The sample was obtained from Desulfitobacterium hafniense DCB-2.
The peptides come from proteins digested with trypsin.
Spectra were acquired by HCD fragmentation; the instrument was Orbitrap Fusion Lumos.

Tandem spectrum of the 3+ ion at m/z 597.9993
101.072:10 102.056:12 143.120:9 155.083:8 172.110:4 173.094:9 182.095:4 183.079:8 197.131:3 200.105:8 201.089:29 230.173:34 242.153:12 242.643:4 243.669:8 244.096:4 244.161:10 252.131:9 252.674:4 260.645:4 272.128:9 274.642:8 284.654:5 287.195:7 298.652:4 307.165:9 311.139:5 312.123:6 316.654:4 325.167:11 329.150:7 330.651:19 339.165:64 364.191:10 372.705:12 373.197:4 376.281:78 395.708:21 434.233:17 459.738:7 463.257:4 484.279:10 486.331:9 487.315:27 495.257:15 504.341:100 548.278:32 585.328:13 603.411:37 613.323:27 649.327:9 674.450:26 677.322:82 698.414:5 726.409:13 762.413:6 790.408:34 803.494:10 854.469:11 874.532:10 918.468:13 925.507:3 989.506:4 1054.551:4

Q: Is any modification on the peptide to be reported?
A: Yep: a TMT 6/10/11-plex tag on the N-terminus, oxidation on M2 and a TMT 6/10/11-plex tag on K12.

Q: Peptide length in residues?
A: 12 residues long.

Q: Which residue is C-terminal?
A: Lysine (K)

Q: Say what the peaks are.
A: 101.07: imm Q; 102.06: imm E; 172.11: internal-QA-CO; 173.09: internal-AE-CO; 183.08: internal-AE-H2O; 200.11: internal-QA; 201.09: internal-AE; 230.17: whole tag; 242.15: internal-LQ; 244.10: internal-NE; 244.16: y2-NH3 2+; 252.67: y2 2+; 272.13: internal-AEA; 287.20: b1; 311.14: internal-QAE-H2O; 329.15: internal-QAE; 376.28: y1; 434.23: b2; 484.28: b3-CH4SO; 486.33: y2-H2O; 487.32: y2-NH3; 504.34: y2; 548.28: b3; 603.41: y3; 613.32: b4-CH4SO; 649.33: a4; 674.45: y4; 677.32: b4; 726.41: b5-CH4SO; 762.41: a5; 790.41: b5; 803.49: y5; 854.47: b6-CH4SO; 874.53: y6; 918.47: b6; 925.51: b7-CH4SO; 989.51: b7; 1054.55: b8-CH4SO

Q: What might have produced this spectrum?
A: (tmt)-GM(ox)NELQAEAVQK(tmt) [99%]

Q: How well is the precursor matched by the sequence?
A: The m/z should be 597.9940 in theory, so the error is +8.8 ppm.

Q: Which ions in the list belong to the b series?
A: b1, b2, b3, b4, b5, b6 and b7.

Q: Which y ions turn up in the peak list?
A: y1, y2, y3, y4, y5 and y6.

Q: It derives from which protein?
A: Cytochrome bd ubiquinol oxidase subunit I (Dhaf_1310, B8G248), residues 302 to 313.